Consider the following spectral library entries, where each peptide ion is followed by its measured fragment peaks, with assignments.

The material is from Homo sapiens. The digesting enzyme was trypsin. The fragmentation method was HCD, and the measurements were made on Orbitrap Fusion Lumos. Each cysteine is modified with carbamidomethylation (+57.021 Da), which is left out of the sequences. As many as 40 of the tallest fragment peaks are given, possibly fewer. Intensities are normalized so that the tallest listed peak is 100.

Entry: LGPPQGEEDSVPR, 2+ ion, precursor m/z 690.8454
- 110.071: 2
- 127.087: 5 GP-CO internal
- 129.104: 9
- 136.076: 3
- 147.114: 2
- 155.083: 5 GP internal
- 167.180: 2
- 175.121: 4 y1
- 178.339: 3
- 183.150: 2
- 195.114: 2 PP internal
- 221.317: 2
- 226.120: 5 PQ internal
- 230.151: 2
- 255.146: 5 y2-NH3
- 272.174: 9 y2
- 323.176: 3 PPQ internal
- 458.277: 12 y4
- 499.735: 3 y9-H2O++
- 502.262: 2
- 555.287: 4
- 557.268: 23 y10++
- 573.304: 4 y5
- 596.790: 2 y11-H2O++
- 605.794: 100 y11++
- 645.350: 3
- 681.850: 3
- 702.349: 5 y6
- 753.310: 4
- 775.409: 4
- 776.422: 3
- 831.397: 3 y7
- 845.433: 2
- 888.414: 25 y8
- 902.403: 2
- 939.424: 3
- 999.453: 3 y9-NH3
- 1016.461: 9
- 1109.521: 3 b11
- 1113.526: 47 y10
Match probability: 99%

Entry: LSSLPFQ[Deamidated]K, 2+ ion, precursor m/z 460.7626
- 120.082: 68 immonium F
- 129.103: 31 y1-H2O
- 130.088: 44 y1-NH3
- 136.077: 13
- 141.067: 53
- 143.119: 27
- 147.114: 25 y1
- 152.036: 12
- 157.099: 19
- 169.062: 42
- 171.114: 12
- 173.130: 29 a2
- 175.108: 19
- 186.089: 35
- 198.126: 21
- 199.182: 12
- 201.125: 21 b2
- 207.127: 14
- 226.121: 100
- 235.121: 79
- 251.152: 16
- 260.199: 18
- 276.157: 17 y2
- 325.189: 21
- 348.206: 17
- 374.175: 25 PFQ[Deamidated] internal
- 382.214: 13
- 397.260: 23
- 494.314: 79
- 520.281: 100 y4
- 542.302: 15
- 694.363: 14
- 712.420: 14
- 713.425: 27
- 720.398: 21 y6
- 780.412: 20
- 807.437: 42 y7
- 869.517: 25
- 870.519: 25
- 909.458: 19
Match probability: 99%

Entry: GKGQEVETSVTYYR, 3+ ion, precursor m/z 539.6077
- 102.055: 6 immonium E
- 120.081: 5
- 129.103: 16
- 136.077: 10 immonium Y
- 159.113: 7
- 173.129: 6 VT-CO internal
- 175.121: 17 y1
- 186.088: 4 GQ internal
- 186.124: 8 b2
- 195.078: 5
- 201.124: 6 VT internal
- 237.124: 6 TY-CO internal
- 265.120: 5 TY internal
- 301.653: 5 y4++
- 315.131: 6 GQE internal
- 321.158: 11 y2-NH3
- 338.185: 16 y2
- 440.714: 4
- 484.226: 6 y3-NH3
- 500.250: 11 b5
- 501.249: 33 y3
- 558.275: 5
- 571.327: 5 a6
- 599.322: 11 b6
- 602.298: 100 y4
- 602.409: 5
- 672.372: 6
- 673.381: 10
- 701.368: 35 y5
- 728.364: 12 b7
- 770.398: 4
- 772.443: 5
- 788.401: 27 y6
- 811.393: 7 b8-H2O
- 880.414: 4
- 889.451: 21 y7
- 898.433: 12 b9-H2O
- 916.445: 8 b9
- 1000.473: 6 y8-H2O
- 1018.481: 5
Match probability: 99%